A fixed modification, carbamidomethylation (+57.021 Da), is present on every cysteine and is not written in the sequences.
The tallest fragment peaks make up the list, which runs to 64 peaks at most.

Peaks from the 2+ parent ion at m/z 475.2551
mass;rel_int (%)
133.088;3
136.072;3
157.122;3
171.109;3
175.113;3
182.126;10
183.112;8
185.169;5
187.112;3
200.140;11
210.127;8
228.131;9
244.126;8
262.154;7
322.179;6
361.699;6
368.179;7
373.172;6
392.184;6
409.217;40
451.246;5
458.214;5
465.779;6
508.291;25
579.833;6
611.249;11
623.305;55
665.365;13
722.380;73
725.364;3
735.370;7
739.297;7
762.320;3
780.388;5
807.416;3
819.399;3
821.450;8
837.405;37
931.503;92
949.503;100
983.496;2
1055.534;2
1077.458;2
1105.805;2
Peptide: QVVDVFSR (0.99)
Monoisotopic mass: 948.5029 Da | Mass error: -7.6 ppm | Explained intensity: 56% | Backbone bonds with an ion: 7 of 7 | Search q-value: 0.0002 | Observed mass: 948.496 Da | Stretches of unproven order: none
Peak annotations:
- 175.113: y1
- 200.140: a2
- 210.127: b2-H2O
- 228.131: b2
- 262.154: y2
- 361.699: y6^2
- 392.184: y3-NH3
- 409.217: y3
- 508.291: y4
- 623.305: y5
- 722.380: y6
- 821.450: y7
- 949.503: p

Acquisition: The digesting enzyme was trypsin.